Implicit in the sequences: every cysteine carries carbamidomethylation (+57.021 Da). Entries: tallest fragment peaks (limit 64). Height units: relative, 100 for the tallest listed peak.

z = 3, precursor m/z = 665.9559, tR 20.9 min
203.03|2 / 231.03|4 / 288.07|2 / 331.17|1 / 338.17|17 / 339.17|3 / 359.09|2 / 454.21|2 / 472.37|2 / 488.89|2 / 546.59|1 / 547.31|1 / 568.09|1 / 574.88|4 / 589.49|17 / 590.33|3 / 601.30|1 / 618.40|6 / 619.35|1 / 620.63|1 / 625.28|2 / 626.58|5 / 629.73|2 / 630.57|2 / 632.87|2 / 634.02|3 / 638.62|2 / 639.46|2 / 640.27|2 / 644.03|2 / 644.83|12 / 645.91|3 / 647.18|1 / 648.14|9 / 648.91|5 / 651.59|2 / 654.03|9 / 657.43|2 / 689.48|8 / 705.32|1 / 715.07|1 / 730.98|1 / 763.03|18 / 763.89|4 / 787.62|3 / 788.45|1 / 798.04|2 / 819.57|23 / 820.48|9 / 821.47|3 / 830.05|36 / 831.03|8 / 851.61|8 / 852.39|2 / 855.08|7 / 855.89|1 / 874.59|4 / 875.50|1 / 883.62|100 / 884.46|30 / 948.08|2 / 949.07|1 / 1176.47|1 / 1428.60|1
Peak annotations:
* 338.17 = y2 +YR
* 574.88 = y9^2+
* 618.40 = y10^2+ +S
* 654.03 = y11^2+ +A
* 689.48 = y12^2+ +A
* 763.03 = y13^2+ +M[Oxidation]
* 819.57 = y14^2+ +L
* 855.08 = y15^2+ +A
* 883.62 = y16^2+ +G
* 231.03 = b2 +TE
* 830.05 = b16^2+
* 644.83 = y11-18^2+
* 874.59 = y16-18^2+
* 203.03 = a2
Assignment: TEGALM[Oxidation]AASGDRDDHDYR
Certainty: 99%
Mods: oxidation on M6; Cleavages seen: 9 of 17; Observed mass: 1994.846 Da; Order not fixed by the main ion series: T1-E2, G10-D16, Y17-R18

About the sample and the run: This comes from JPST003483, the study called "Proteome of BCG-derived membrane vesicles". Sample species: Mycobacterium tuberculosis variant bovis BCG. Digested with trypsin. Analysis was carried out on LTQ Orbitrap Velos Pro. MS2 resolution: low (0.5 m/z tolerance).